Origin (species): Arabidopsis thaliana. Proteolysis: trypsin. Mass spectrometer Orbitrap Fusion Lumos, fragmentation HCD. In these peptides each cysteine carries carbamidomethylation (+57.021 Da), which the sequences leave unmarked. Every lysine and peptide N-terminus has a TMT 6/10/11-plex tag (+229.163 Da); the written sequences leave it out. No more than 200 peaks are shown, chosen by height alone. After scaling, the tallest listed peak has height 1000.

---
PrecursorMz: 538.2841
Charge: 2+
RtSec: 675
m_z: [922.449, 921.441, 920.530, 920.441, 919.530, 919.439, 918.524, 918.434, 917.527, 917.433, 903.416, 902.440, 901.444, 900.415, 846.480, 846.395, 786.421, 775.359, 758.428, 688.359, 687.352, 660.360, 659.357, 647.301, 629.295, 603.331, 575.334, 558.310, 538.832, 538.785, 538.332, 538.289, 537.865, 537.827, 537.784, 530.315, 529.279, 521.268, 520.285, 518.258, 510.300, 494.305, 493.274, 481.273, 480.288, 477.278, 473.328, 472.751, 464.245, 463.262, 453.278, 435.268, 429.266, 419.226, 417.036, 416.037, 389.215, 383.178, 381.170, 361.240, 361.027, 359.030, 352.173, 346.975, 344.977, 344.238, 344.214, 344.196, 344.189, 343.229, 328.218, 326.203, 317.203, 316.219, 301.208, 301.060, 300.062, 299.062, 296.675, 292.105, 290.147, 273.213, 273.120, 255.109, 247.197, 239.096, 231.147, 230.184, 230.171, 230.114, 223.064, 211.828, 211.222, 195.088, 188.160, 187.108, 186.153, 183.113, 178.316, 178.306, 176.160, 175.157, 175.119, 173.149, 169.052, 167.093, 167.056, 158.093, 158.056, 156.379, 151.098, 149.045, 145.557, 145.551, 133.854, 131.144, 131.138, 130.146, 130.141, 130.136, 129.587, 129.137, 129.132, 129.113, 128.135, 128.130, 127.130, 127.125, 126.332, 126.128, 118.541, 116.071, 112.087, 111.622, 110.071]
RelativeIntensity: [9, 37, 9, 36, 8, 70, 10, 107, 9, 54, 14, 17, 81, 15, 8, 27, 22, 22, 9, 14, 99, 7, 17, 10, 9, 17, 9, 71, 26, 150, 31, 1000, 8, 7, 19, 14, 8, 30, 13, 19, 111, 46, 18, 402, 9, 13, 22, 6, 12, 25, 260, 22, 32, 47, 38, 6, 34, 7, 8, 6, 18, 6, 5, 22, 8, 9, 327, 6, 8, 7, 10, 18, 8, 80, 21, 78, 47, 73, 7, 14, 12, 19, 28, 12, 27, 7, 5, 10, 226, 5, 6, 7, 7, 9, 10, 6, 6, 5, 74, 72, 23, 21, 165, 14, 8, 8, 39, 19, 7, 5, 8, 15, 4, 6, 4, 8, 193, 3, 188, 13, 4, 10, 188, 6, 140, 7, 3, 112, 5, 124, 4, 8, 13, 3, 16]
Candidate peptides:
1) AQEEVDR: 99%
Modifications: only the fixed ones
Error: +2.6 ppm
Bond coverage: 6 of 6
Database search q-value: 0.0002
Precursor neutral mass: 1074.554 Da
Residues the ladder does not order: none
Explained peaks:
R-NH3 immonium	112.09
reporter	126.13
reporter	127.13
reporter	127.13
reporter	128.13
reporter	128.14
R immonium	129.11
reporter	129.13
reporter	129.14
reporter	130.14
reporter	130.14
reporter	130.15
reporter	131.14
reporter	131.14
y1-NH3	158.09
y1	175.12
whole tag	230.17
y2-NH3	273.12
a1	273.21
y2	290.15
b1	301.21
y3	389.22
b2	429.27
y4	518.26
parent-H2O^2+	529.28
a3	530.32
b3	558.31
y5-H2O	629.30
y5	647.30
a4	659.36
a4 M+1	660.36
b4	687.35
b4 M+1	688.36
a5	758.43
y6	775.36
b5	786.42
b6	901.44
b6 M+1	902.44